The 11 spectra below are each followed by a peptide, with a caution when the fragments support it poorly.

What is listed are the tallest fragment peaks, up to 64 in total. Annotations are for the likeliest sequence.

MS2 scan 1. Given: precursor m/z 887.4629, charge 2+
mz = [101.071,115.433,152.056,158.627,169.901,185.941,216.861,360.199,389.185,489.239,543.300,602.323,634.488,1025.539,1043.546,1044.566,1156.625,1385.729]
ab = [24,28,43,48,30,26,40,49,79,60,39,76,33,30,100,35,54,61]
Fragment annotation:
360.20: y3
489.24: y4
602.32: y5
1043.55: y9
1156.63: y10
1385.73: y12
389.19: b3
1025.54: y9-H2O
101.07: immonium Q
Sequence: M(ox)LQQTIEQALLEQGR
Confidence in the match: 0.90

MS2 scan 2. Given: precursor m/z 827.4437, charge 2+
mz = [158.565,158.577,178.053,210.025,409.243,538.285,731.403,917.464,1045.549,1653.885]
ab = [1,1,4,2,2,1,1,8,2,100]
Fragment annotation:
731.40: y7
917.46: y9
409.24: b4
538.29: b5
1653.89: precursor
Sequence: (pyro)-QLALEAKGETPSAVTR
Confidence in the match: 0.90

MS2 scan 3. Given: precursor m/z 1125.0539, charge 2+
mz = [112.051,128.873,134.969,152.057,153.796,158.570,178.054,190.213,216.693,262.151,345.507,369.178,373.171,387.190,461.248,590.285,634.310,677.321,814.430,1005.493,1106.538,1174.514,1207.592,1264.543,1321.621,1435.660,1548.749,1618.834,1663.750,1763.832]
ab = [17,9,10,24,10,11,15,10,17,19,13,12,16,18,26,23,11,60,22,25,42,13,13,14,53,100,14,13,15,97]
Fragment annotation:
262.15: y2
461.25: y4
590.29: y5
677.32: y6
1005.49: y9
1106.54: y10
1207.59: y11
1321.62: y12
1435.66: y13
1548.75: y14
1763.83: y16
387.19: b4
814.43: b8
369.18: b4-H2O
373.17: int(DSAV)
Sequence: LDSAVTNLNNTTTNLSEAQSR
Confidence in the match: 0.99

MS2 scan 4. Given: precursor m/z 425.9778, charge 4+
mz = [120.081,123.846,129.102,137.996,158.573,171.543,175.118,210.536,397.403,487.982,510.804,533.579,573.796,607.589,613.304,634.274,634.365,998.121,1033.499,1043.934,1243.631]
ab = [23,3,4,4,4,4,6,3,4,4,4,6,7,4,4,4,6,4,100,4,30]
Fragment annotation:
175.12: y1
1033.50: y8
573.80: y9²⁺
1243.63: y10
120.08: immonium F
Sequence: ISSGLPIFAMSRHER
Confidence in the match: 0.90

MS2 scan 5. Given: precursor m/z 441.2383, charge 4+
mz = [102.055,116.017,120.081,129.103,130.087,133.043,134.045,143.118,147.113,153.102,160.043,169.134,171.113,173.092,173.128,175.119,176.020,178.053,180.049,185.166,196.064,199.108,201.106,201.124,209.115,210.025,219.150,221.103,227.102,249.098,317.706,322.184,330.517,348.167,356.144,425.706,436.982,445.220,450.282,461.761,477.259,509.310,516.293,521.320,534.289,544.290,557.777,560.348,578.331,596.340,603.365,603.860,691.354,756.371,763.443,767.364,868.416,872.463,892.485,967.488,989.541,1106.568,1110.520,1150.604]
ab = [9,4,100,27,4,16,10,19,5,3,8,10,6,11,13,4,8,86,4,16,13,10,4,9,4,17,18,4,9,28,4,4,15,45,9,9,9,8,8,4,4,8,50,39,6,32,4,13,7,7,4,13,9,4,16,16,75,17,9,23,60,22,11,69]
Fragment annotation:
147.11: y1
450.28: y3
521.32: y4
317.71: y5²⁺
763.44: y6
892.49: y7
989.54: y8
330.52: y8³⁺
129.10: y1-H2O
130.09: y1-NH3
509.31: b5-NH3
596.34: b6-NH3
756.37: b7-NH3
1110.52: b10-H2O
436.98: precursor-NH3⁴⁺
356.14: int(PEE)
102.06: immonium E
120.08: immonium F
133.04: immonium C(cam)
Sequence: QGLKVSC(cam)PEEIAFRK
Confidence in the match: 0.99

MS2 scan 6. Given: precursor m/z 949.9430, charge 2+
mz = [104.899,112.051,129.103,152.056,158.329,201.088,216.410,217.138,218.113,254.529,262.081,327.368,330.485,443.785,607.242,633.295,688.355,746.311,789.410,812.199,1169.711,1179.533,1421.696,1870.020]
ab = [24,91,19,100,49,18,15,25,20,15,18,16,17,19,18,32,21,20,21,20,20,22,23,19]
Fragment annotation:
218.11: y2
607.24: y5
688.36: b6
789.41: b7
1179.53: b10
201.09: y2-NH3
Sequence: VTEKETTFNELM(ox)NQQA
Confidence in the match: 0.90

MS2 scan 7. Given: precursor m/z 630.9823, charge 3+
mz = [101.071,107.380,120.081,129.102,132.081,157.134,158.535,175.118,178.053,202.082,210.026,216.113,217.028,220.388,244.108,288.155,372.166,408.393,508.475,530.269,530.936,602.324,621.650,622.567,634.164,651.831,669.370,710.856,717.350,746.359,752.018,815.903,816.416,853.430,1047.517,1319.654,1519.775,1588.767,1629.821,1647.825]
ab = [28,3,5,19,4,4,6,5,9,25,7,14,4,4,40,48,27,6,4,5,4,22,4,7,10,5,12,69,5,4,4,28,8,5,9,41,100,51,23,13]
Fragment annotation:
175.12: y1
602.32: y6
717.35: y7
1047.52: y10
1319.65: y13
710.86: y14²⁺
1519.78: y15
1647.83: y16
244.11: b2
372.17: b3
1629.82: y16-H2O
815.90: y16-NH3²⁺
216.11: a2
101.07: immonium Q
Sequence: GWQVTGSKTTQDGVEAAR
Confidence in the match: 0.90

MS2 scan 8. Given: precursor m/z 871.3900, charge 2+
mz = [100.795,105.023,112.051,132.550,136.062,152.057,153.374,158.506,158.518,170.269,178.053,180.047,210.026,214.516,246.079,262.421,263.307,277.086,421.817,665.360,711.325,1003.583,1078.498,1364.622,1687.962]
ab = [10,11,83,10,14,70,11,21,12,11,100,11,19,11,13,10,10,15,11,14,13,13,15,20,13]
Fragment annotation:
1078.50: y9
1364.62: y12
277.09: b2
Sequence: M(ox)ETASQNLEFEEAAR
Confidence in the match: 0.60

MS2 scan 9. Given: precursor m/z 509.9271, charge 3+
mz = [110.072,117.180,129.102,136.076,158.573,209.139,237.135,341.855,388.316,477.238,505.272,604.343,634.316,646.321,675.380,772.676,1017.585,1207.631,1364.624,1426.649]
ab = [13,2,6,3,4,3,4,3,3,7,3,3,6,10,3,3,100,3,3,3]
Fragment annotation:
505.27: y5
604.34: y6
675.38: y7
646.32: y12²⁺
237.14: b2
209.14: a2
110.07: immonium H
136.08: immonium Y
Sequence: VHTSYHQAVTATGR
Confidence in the match: 0.90

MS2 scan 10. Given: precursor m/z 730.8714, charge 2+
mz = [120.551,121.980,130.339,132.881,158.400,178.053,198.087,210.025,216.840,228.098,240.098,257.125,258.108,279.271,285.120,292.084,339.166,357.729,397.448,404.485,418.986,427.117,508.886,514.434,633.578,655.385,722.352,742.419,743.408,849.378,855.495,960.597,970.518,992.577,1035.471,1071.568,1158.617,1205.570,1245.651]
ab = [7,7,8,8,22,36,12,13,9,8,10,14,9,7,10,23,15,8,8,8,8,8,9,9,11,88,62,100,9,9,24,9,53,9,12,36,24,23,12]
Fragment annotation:
655.39: y6
742.42: y7
855.50: y8
970.52: y9
1071.57: y10
1158.62: y11
1245.65: y12
198.09: b3-H2O
285.12: b4-H2O
722.35: precursor-NH3²⁺
Sequence: GSASSTDLSPQAIAR
Confidence in the match: 0.99

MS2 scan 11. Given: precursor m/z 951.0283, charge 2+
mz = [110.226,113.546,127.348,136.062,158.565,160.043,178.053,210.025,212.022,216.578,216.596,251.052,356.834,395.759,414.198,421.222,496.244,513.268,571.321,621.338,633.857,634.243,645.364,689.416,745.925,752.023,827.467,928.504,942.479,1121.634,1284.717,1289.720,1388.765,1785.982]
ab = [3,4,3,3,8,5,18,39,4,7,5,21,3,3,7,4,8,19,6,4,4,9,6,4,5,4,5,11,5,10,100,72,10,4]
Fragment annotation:
571.32: y6
1121.63: y11
1289.72: y13
645.36: y13²⁺
414.20: b4
513.27: b5
496.24: b5-NH3
Sequence: NGELVVPAPEKPVPQGAAK
Confidence in the match: 0.90

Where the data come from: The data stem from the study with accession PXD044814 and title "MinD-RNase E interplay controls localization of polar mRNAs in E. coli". Sample: Escherichia coli. Proteins were subjected to digestion with trypsin. Instrument: Q Exactive Plus. Peaks come from MaxQuant's processed lists, in which most multiply charged fragments are given as 1+.